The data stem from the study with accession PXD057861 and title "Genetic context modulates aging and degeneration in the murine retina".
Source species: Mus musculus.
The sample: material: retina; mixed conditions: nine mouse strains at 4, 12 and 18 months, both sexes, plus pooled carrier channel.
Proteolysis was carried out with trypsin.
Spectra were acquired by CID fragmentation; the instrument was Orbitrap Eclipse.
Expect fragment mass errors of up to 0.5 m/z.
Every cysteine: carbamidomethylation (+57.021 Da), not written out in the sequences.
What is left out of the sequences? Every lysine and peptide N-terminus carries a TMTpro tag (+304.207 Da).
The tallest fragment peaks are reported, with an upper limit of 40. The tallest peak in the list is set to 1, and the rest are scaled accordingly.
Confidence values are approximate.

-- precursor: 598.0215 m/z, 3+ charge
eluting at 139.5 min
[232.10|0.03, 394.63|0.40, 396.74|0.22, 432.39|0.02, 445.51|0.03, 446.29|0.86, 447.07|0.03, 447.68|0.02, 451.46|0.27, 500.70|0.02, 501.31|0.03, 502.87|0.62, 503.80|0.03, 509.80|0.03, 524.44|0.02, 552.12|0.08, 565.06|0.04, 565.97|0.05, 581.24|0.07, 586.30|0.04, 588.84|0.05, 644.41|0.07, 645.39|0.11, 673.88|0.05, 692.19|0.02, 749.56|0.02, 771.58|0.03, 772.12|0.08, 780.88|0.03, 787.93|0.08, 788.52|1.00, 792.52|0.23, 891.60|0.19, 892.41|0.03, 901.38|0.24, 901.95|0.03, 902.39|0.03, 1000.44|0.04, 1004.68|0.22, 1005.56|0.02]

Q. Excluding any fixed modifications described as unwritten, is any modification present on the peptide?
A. No modification to report.

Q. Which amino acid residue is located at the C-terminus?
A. Arginine, i.e. R.

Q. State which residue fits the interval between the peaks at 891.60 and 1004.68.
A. Taking the difference yields 113.08, in agreement with leucine or isoleucine (L/I), residue mass 113.08.

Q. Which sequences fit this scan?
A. LLNFVLPNMTLGR [99%]

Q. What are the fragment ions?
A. y2 = 232.10, y4 = 446.29, y7 = 788.52, y7++ = 394.63, y8 = 901.38, y8++ = 451.46, y9 = 1000.44, y9++ = 500.70, b3 = 645.39, b4 = 792.52, b4++ = 396.74, b5 = 891.60, b6 = 1004.68, b6++ = 502.87, b9++ = 673.88, b11++ = 780.88, b11-H2O++ = 772.12, b5 isotope = 892.41, b6 isotope = 1005.56